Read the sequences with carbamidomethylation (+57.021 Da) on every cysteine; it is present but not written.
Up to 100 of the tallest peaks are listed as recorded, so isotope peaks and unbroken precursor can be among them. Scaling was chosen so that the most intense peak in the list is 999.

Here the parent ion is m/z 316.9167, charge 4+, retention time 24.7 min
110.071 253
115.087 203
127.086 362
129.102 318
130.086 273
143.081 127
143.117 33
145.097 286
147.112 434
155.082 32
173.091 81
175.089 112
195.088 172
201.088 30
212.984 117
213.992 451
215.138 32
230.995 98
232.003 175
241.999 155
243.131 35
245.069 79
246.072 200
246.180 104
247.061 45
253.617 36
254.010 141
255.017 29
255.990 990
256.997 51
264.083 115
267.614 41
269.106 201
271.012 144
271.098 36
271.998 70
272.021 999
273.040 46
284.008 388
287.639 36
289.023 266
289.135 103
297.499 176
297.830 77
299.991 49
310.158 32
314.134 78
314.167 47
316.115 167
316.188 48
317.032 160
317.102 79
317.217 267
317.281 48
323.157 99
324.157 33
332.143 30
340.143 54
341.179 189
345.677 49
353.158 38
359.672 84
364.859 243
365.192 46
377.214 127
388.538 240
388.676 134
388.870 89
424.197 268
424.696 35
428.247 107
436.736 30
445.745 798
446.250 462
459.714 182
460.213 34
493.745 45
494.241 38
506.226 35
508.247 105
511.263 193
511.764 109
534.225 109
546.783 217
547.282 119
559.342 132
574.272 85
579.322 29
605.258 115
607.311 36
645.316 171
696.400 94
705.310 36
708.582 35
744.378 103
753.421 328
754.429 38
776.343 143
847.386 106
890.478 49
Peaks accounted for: 147.112 (y(1) +K), 246.180 (y(2) +V), 559.342 (y(5) +LEA), 696.400 (y(6) +H), 753.421 (y(7) +G), 377.214 (y(7)^2), 890.478 (y(8) +H), 445.745 (y(8)^2), 297.499 (y(8)^3), 511.263 (y(9)^2 +M), 341.179 (y(9)^3), 546.783 (y(10)^2 +A), 364.859 (y(10)^3), 388.538 (y(11)^3 +A), 173.091 (b(2) +TA), 129.102 (y(1)-H2O), 130.086 (y(1)-NH3), 428.247 (y(4)-H2O), 436.736 (y(8)-H2O^2), 155.082 (b(2)-H2O), 145.097 (a(2)), 314.167 (int(LEA)), 332.143 (int(HGH)), 340.143 (int(AMH)), 110.071 (imm H), 297.830 (y(8)^3 13C), 365.192 (y(10)^3 13C), 388.870 (y(11)^3 13C), 446.250 (y(8)^2 13C), 511.764 (y(9)^2 13C), 547.282 (y(10)^2 13C), 754.429 (y(7) 13C)
Candidate: TAAMHGHLEAVK (confidence 0.99)
Modifications: none
Share of listed intensity explained: 39%
Protein: Ankyrin repeat domain-containing protein 16 (ANKRD16, Q6P6B7)
Location: 177-188
Measured neutral mass: 1263.638 Da
Residues whose order the peaks leave open: L8-A10

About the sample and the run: Biological source: Homo sapiens. Fragmented by HCD.